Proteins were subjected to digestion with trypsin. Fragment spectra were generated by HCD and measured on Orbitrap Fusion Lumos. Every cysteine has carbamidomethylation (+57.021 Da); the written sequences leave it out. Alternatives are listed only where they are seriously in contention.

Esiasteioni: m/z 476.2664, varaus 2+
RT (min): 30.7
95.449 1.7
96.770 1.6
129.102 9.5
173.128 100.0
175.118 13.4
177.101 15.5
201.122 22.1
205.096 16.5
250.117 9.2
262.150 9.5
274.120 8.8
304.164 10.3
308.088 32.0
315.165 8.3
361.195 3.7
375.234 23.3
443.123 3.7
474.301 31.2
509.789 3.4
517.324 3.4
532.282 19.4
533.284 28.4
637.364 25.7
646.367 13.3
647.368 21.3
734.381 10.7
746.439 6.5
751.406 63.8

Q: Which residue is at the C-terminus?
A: Arginine (R)

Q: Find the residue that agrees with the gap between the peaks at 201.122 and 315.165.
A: gap=114.043; residue=asparagine (N); residue mass=114.043

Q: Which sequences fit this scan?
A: SLNYVLSR
ID confidence: very strong

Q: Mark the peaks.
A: a2 at 173.128 | y6 at 751.406 | y4 at 474.301 | y5 at 637.364 | y3 at 375.234 | b2 at 201.122 | y1 at 175.118 | y6-NH3 at 734.381 | y2 at 262.150 | b3 at 315.165

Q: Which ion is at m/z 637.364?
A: The m/z 637.364 peak is y5, meaning the last 5 residues (YVLSR), charge 1+.

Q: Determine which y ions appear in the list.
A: y1, y2, y3, y4, y5 and y6.